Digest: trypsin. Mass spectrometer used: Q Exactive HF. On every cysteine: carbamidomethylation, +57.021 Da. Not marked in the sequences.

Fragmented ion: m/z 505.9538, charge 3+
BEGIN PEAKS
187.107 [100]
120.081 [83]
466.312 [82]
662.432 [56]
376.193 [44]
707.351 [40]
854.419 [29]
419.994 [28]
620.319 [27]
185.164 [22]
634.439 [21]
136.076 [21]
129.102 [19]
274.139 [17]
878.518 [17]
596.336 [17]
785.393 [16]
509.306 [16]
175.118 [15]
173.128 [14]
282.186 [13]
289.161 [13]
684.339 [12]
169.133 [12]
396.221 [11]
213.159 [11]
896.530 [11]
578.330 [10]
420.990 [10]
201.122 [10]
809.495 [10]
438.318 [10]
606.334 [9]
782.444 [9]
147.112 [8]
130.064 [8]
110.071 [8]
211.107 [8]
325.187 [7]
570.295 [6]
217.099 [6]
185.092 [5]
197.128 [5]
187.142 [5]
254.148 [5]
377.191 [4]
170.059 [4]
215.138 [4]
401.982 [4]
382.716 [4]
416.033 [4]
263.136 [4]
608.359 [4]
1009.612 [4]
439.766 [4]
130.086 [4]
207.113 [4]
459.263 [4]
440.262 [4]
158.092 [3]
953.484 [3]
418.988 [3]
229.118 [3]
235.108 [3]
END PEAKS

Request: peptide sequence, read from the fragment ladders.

The precursor at m/z 505.9538 with charge 3+ has a neutral mass of 1514.840 Da.

y ladder, starting at 19.018 for water plus a proton, read from the C-terminus:
y1 175.118: +156.100 = R
y? 289.161: +114.043 = tentatively N, or G + G
y? 376.193: +87.032 = S
y? 620.319: +244.126 = tentatively F + P, or L/I + M, order unknown
y? 707.351: +87.032 = S
y? 854.419: +147.068 = F
y? 953.484: +99.065 = V
From: last y ion; to: whole peptide (MH+); difference: 562.36 = a gap, not read here

Starting from a proton (1.007), the b series reads from the N-terminus:
b? 466.312: +465.305 = a gap, not read here
b? 662.432: +196.120 = tentatively P + V, order unknown
b? 809.495: +147.063 = F
b? 896.530: +87.035 = S
b? 1009.612: +113.082 = L/I

Between the cleavages of b 466.312 and y 953.484, by the precursor mass: 97.06 = P
Between the cleavages of b 1009.612 and y 376.193, by the precursor mass: 131.05 = M

Partial sequence: [465.305]PVFSLMS[114.043]R. L is written for L/I.

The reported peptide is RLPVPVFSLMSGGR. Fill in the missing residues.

The gap of 465.305 is RLPV, calculated 465.306.
The gap of 114.043 is GG, calculated 114.043.
The peptide's calculated mass is 1514.839 Da.

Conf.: confident
Assignments:
| m/z | ion |
|---|---|
| 120.081 | F immonium |
| 466.312 | b4 |
| 662.432 | b6 |
| 376.193 | y4 |
| 707.351 | y7 |
| 854.419 | y8 |
| 620.319 | y6 |
| 634.439 | a6 |
| 878.518 | b8-H2O |
| 175.118 | y1 |
| 173.128 | int(SL-CO) |
| 282.186 | b5^2+ |
| 289.161 | y3 |
| 169.133 | int(PV-CO) |
| 896.530 | b8 |
| 201.122 | int(SL) |
| 809.495 | b7 |
| 438.318 | a4 |
| 197.128 | int(PV) |
| 1009.612 | b9 |
| 439.766 | b8-H2O^2+ |
| 207.113 | int(FS-CO) |
| 158.092 | y1-NH3 |
| 953.484 | y9 |
| 235.108 | int(FS) |